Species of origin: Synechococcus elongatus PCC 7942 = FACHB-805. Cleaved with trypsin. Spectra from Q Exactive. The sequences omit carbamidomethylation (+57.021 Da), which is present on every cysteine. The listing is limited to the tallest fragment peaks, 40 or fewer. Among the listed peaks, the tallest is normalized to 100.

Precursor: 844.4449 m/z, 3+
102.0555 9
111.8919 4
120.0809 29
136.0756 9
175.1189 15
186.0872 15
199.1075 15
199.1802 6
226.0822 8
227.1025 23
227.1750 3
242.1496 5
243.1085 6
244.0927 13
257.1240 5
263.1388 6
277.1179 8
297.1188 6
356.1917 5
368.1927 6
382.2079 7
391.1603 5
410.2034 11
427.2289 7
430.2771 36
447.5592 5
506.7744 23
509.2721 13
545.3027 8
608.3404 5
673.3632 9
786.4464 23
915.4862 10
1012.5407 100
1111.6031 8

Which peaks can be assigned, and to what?
1012.5407 [y9+], 430.2771 [y4+], 120.0809 [immonium F], 506.7744 [y9++], 786.4464 [y7+], 227.1025 [int(PE)], 199.1075 [int(PE-CO)], 186.0872 [b2+], 175.1189 [y1+], 244.0927 [int(EN)], 509.2721 [b6-NH3+], 410.2034 [b5-NH3+], 915.4862 [y8+], 102.0555 [immonium E], 673.3632 [y6+], 136.0756 [immonium Y], 1111.6031 [y10+], 226.0822 [int(EN-H2O)], 545.3027 [y5+], 277.1179 [int(FE)], 427.2289 [b5+], 243.1085 [int(NAG)], 263.1388 [int(VY)], 297.1188 [b4-NH3+], 242.1496 [int(IQ)], 608.3404 [b7-NH3+], 391.1603 [int(FEN)], 356.1917 [int(NAGL)], 257.1240 [b3+]

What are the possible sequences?
1. ANAGLVVYLFENEVPEIQDGVVR (confidence 0.98)

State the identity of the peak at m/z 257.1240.
mz=257.1240; ion=b3+; description=the first 3 residues (ANA), charge 1+

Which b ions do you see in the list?
b2, b3 and b5.

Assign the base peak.
The signal at m/z 1012.5407 is annotated y9+: the last 9 residues (PEIQDGVVR), charge 1+.